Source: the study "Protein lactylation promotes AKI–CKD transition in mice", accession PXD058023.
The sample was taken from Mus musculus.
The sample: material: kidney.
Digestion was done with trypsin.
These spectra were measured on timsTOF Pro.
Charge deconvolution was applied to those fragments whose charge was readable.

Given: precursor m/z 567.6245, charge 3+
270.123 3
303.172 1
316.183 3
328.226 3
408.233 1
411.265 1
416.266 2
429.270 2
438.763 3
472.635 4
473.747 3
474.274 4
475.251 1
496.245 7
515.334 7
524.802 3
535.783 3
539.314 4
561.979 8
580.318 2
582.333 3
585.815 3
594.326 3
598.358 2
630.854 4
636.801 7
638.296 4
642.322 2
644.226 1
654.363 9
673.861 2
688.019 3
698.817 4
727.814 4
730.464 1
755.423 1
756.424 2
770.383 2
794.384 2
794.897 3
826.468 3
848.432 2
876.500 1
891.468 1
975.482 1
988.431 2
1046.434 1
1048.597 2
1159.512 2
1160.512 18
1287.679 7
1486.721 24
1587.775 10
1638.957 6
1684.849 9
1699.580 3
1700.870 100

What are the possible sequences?
LTK(hib)IIC(cam)AQQC(cam)SHR, 0.85

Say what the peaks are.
[(328.23, "b5++"), (408.23, "b6++"), (411.27, "b3-H2O+"), (429.27, "b3+"), (496.25, "y11+++"), (636.80, "y10++"), (794.38, "y12++"), (1046.43, "y8+"), (1159.51, "y9+"), (1486.72, "y11+"), (1587.78, "y12+"), (1700.87, "precursor+")]